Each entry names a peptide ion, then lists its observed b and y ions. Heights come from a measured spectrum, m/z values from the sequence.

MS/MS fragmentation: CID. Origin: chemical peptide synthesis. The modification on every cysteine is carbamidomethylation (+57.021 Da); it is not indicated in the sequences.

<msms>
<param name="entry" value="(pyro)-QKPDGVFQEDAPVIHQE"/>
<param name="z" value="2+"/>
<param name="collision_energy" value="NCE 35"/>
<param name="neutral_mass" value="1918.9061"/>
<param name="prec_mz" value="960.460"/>
<x>1680.786 1644.802 1583.734 1507.743 1468.707 1411.685 1394.659 1312.617 1295.590 1198.537 1165.548 1127.500 1037.490 1012.473 908.447 904.944 886.934 883.431 840.897 822.904 793.420 792.370 755.372 754.375 734.857 722.383 706.346 697.833 648.299 625.330 608.304 599.772 526.262 519.249 509.235 454.727 452.214 413.178 337.187 276.119</x>
<ab>100 1000 300 3999 6899 300 1700 3101 300 2800 1000 7700 1801 1200 1899 100 7402 1200 10000 3799 8101 100 1300 200 100 5400 100 100 100 300 1500 200 1600 300 300 100 5298 3701 200 200</ab>
<ion>"y15" "b15" "y14" "b14" "y13" "y12" "b13" "y11" "b12" "b11" "y10" "b10" "y9" "b9" "y8" "y16(2+)" "b16(2+)" "b8" "y15(2+)" "b15(2+)" "y7" "y14(2+)" "b7" "b14(2+)" "y13(2+)" "y6" "y12(2+)" "b13(2+)" "b12(2+)" "y5" "b6" "b11(2+)" "y4" "y9(2+)" "b5" "y8(2+)" "b4" "y3" "b3" "y2"</ion>
</msms>

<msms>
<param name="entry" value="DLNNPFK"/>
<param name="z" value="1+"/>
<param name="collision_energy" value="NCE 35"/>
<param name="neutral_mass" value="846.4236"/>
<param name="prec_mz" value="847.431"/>
<x>732.404 701.325 619.320 554.257 505.277 457.204 391.234 343.161 294.181</x>
<ab>10000 2200 3101 1200 2900 1600 8501 500 700</ab>
<ion>"y6" "b6" "y5" "b5" "y4" "b4" "y3" "b3" "y2"</ion>
</msms>

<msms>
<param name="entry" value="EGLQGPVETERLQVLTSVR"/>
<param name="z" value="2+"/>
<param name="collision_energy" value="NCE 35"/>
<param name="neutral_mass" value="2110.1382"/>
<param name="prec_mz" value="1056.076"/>
<x>1937.034 1750.933 1649.886 1536.802 1437.733 1309.675 1301.754 1196.591 1071.663 1040.490 991.555 963.044 915.562 911.447 906.502 842.473 825.446 813.962 810.399 802.478 719.370 715.902 681.357 674.420 651.380 575.351 536.335 462.267 361.219</x>
<ab>400 100 400 300 300 200 600 400 800 300 10000 800 1400 100 400 1600 200 400 200 700 100 200 100 600 1700 700 800 400 100</ab>
<ion>"b18" "b16" "b15" "b14" "b13" "b12" "y11" "b11" "y9" "b10" "y18(2+)" "y17(2+)" "y8" "b9" "y16(2+)" "y15(2+)" "b15(2+)" "y14(2+)" "b8" "y7" "b13(2+)" "y12(2+)" "b7" "y6" "y11(2+)" "y5" "y9(2+)" "y4" "y3"</ion>
</msms>

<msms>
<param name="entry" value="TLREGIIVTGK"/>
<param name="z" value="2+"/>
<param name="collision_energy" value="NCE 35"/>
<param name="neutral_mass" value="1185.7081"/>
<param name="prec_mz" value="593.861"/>
<x>1040.610 983.588 972.584 882.541 816.483 783.472 687.440 670.388 557.304 543.338 520.809 517.334 500.283 492.298 486.795 441.774 408.745 404.250 392.240 371.240 344.224 335.698 305.182 215.139 204.134</x>
<ab>3101 3799 300 10000 1400 5098 600 2700 1600 300 300 1400 1300 800 1100 100 200 2900 200 700 100 100 6499 100 1899</ab>
<ion>"b10" "b9" "y9" "b8" "y8" "b7" "y7" "b6" "b5" "y10(2+)" "b10(2+)" "y5" "b4" "b9(2+)" "y9(2+)" "b8(2+)" "y8(2+)" "y4" "b7(2+)" "b3" "y7(2+)" "b6(2+)" "y3" "b2" "y2"</ion>
</msms>

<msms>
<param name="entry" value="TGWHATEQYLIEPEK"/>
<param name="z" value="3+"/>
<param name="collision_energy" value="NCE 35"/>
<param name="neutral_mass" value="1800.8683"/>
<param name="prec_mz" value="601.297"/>
<x>1187.548 1074.464 1019.541 911.401 891.482 828.389 822.407 783.342 729.367 728.419 715.341 654.299 650.820 615.335 594.278 574.795 553.252 537.736 510.274 502.251 482.215 456.204 446.245 392.175 373.208 364.713 308.171 277.130</x>
<ab>400 1400 100 2000 2500 700 400 800 2000 5698 1500 400 2100 10000 2900 300 300 4700 700 3401 200 1700 1000 200 1899 1100 200 300</ab>
<ion>"b10" "b9" "y8" "b8" "y7" "b14(2+)" "y13(2+)" "b7" "y12(2+)" "y6" "b12(2+)" "b6" "b11(2+)" "y5" "b10(2+)" "y9(2+)" "b5" "b9(2+)" "y8(2+)" "y4" "b4" "b8(2+)" "y7(2+)" "b7(2+)" "y3" "y6(2+)" "y5(2+)" "b5(2+)"</ion>
</msms>

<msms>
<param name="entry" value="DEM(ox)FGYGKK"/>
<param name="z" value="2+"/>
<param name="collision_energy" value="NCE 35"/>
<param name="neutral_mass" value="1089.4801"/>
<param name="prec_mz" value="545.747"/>
<x>944.382 846.418 816.287 759.265 699.382 596.202 552.314 495.293 488.234 423.713 392.112 332.229 245.077</x>
<ab>312 2500 312 625 5312 312 2500 1250 10000 7188 4062 1562 1562</ab>
<ion>"b8" "y7" "b7" "b6" "y6" "b5" "y5" "y4" "y8(2+)" "y7(2+)" "b3" "y3" "b2"</ion>
</msms>

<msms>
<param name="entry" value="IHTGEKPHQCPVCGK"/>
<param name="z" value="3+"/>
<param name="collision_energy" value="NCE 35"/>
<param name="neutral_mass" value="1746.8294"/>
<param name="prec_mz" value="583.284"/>
<x>1082.487 801.369 749.350 720.317 698.827 605.795 560.286 541.747 352.198 251.150</x>
<ab>175 175 10000 351 1930 526 175 351 351 1930</ab>
<ion>"y9" "b14(2+)" "y13(2+)" "y6" "y12(2+)" "y10(2+)" "y5" "y9(2+)" "b3" "b2"</ion>
</msms>

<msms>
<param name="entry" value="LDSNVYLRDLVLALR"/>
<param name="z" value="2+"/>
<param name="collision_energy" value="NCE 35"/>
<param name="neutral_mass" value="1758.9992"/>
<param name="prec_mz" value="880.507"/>
<x>1585.895 1472.811 1401.774 1288.690 1076.537 961.510 799.504 766.451 684.477 472.324</x>
<ab>300 200 200 200 800 100 300 10000 900 100</ab>
<ion>"b14" "b13" "b12" "b11" "b9" "b8" "y7" "y13(2+)" "y6" "y4"</ion>
</msms>

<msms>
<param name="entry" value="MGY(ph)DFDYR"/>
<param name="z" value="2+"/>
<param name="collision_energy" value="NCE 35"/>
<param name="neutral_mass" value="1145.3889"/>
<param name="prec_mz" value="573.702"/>
<x>1015.356 972.284 958.334 809.221 715.305 694.194 600.278 547.126 508.181 479.671 453.209 432.099 358.156 338.182 189.069 175.119</x>
<ab>3301 200 1400 7300 1100 400 1100 1899 800 200 800 800 100 10000 200 700</ab>
<ion>"y7" "b7" "y6" "b6" "y5" "b5" "y4" "b4" "y7(2+)" "y6(2+)" "y3" "b3" "y5(2+)" "y2" "b2" "y1"</ion>
</msms>

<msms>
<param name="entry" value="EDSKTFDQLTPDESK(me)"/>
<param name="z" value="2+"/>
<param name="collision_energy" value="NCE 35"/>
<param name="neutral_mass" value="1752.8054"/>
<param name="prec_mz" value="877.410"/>
<x>1593.692 1506.659 1377.617 1294.616 1262.590 1193.568 1165.537 1064.490 1046.500 951.405 931.473 823.347 812.889 803.415 755.375 711.859 708.320 690.330 689.312 647.812 589.283 561.251 492.230 460.204 377.203 248.160</x>
<ab>200 1801 1899 4900 600 3899 2600 1500 4900 600 8398 6699 1700 2900 10000 1500 800 6802 200 100 9302 900 600 500 2600 700</ab>
<ion>"b14" "b13" "b12" "y11" "b11" "y10" "b10" "b9" "y9" "b8" "y8" "b7" "y14(2+)" "y7" "y13(2+)" "y12(2+)" "b6" "y6" "b12(2+)" "y11(2+)" "y5" "b5" "y4" "b4" "y3" "y2"</ion>
</msms>

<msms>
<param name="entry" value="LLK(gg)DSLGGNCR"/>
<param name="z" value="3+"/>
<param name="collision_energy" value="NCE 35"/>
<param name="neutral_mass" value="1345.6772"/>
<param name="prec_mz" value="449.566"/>
<x>841.478 784.456 676.320 671.372 617.304 586.790 584.340 563.235 560.762 506.775 506.214 469.313 439.693 421.243 392.732 382.179 338.663 336.190 335.150 282.121 253.611 227.175 225.100 175.119</x>
<ab>200 1801 100 1000 4099 200 400 10000 10000 500 2700 300 1200 1400 3301 400 800 200 600 4800 700 1899 500 400</ab>
<ion>"b7" "b6" "y6" "b5" "y10(2+)" "b10(2+)" "b4" "y5" "y9(2+)" "b9(2+)" "y4" "b3" "y8(2+)" "b7(2+)" "b6(2+)" "y7(2+)" "y6(2+)" "b5(2+)" "y2" "y5(2+)" "y4(2+)" "b2" "y3(2+)" "y1"</ion>
</msms>

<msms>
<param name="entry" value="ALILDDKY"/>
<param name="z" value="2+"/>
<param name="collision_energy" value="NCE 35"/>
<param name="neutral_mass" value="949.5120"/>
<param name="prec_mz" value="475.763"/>
<x>879.482 769.445 766.398 653.314 641.350 540.230 526.324 440.245 425.203 411.297 385.226 383.703 310.176 298.213 185.128 182.081</x>
<ab>100 2700 10000 9902 300 5601 700 200 1100 2400 400 3899 300 4500 3799 1600</ab>
<ion>"y7" "b7" "y6" "y5" "b6" "y4" "b5" "y7(2+)" "y3" "b4" "b7(2+)" "y6(2+)" "y2" "b3" "b2" "y1"</ion>
</msms>